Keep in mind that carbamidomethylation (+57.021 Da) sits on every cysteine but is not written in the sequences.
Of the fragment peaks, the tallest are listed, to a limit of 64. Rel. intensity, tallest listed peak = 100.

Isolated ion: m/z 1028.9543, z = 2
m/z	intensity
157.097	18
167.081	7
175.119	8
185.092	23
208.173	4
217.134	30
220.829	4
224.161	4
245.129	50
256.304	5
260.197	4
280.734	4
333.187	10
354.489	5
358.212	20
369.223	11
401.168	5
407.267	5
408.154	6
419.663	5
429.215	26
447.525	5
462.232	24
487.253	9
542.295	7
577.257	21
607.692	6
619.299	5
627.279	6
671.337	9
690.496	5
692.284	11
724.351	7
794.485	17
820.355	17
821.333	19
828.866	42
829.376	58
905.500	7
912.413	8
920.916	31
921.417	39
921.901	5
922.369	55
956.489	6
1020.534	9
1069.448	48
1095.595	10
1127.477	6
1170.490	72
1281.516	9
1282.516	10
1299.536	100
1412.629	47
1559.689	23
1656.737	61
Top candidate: N[Deamidated]TPSPFIETFTEDDEASR
Match confidence: 99%
Competing matches: none close
Molecular formula: C88H129N21O36
Precursor mass error: +1.5 ppm
Protein match: Glutamate--cysteine ligase catalytic subunit (GCLC, P48506)
Residues: 212-229
Precursor neutral mass: 2055.894 Da
Residues the ladder does not order: N1-T2, P3-S4, A16-S17
Matched peaks: [(157.097, "internal PS-CO"), (167.081, "internal PS-H2O"), (175.119, "y1+"), (185.092, "internal PS"), (217.134, "internal PF-CO"), (245.129, "internal PF"), (333.187, "y3+"), (358.212, "internal PFI"), (401.168, "b4+"), (429.215, "internal PSPF"), (462.232, "y4+"), (487.253, "internal PFIE"), (542.295, "internal PSPFI"), (577.257, "y5+"), (627.279, "b6-H2O+"), (671.337, "internal PSPFIE"), (692.284, "y6+"), (820.355, "y14-NH3++"), (821.333, "y7+"), (828.866, "y14++"), (912.413, "y16-NH3++"), (920.916, "y16++"), (921.417, "y16++ 13C"), (922.369, "y8+"), (1069.448, "y9+"), (1170.490, "y10+"), (1281.516, "y11-H2O+"), (1282.516, "y11-NH3+"), (1299.536, "y11+"), (1412.629, "y12+"), (1559.689, "y13+"), (1656.737, "y14+")]

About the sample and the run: Biological source: Homo sapiens. Sample details: run type: fraction series; strain: MHCC97H; material: cells; health: hepatocellular carcinoma; method: Q Exactive, data-dependent LC-MS/MS; fraction: fraction 19. Fragmentation by HCD.